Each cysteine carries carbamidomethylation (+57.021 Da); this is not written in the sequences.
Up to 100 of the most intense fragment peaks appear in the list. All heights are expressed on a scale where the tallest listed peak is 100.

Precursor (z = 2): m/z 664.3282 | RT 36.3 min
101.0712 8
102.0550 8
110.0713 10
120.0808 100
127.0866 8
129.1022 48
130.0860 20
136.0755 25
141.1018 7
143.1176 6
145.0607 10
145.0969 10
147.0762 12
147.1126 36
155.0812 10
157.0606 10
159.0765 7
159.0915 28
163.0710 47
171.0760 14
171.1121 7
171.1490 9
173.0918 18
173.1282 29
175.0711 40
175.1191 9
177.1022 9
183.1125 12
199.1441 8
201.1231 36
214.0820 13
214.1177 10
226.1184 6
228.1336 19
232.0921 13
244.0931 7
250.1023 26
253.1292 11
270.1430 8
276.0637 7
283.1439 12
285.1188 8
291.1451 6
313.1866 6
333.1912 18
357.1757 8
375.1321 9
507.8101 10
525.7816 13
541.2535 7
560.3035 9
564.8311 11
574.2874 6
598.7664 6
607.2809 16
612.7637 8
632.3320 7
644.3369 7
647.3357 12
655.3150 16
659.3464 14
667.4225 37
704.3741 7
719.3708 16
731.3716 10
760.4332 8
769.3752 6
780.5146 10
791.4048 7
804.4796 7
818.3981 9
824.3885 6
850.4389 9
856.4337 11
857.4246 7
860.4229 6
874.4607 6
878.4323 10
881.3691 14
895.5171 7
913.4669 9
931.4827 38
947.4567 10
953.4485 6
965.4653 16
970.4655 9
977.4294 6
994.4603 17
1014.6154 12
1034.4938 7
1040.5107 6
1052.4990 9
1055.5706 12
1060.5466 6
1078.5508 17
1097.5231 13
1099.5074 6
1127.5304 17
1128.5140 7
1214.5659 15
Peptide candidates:
* ISSSKGSLGGGFSSG [confident, 99%]
Modified residues: none
Formula: C55H90N16O22
Calculated monoisotopic mass: 1326.6416 Da
Mass error: +0.2 ppm
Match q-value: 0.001
Source protein: Keratin, type I cytoskeletal 10 (KRT10, P13645)
Taxon: Homo sapiens
Measured neutral mass: 1326.642 Da
Cleavage: one end was not made by the enzyme
Labelled peaks:
120.0808,imm(F)
145.0607,y2-H2O
163.0710,y2
173.1282,a2
183.1125,b2-H2O
201.1231,b2
228.1336,int. LGG
232.0921,y3-H2O
250.1023,y3
270.1430,b3-H2O
357.1757,b4-H2O
560.3035,b6
574.2874,b13-H2O^2+
647.3357,b7
874.4607,b10
913.4669,b11-H2O
931.4827,b11
1060.5466,b12-H2O
1078.5508,b12
1127.5304,y13
1214.5659,y14

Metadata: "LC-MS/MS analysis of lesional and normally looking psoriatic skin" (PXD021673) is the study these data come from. Taxon: Homo sapiens. Conditions of this sample: material: healthy skin; clinical group: healthy volunteer. Digestion was done with trypsin. Mass spectrometer Q Exactive, fragmentation HCD.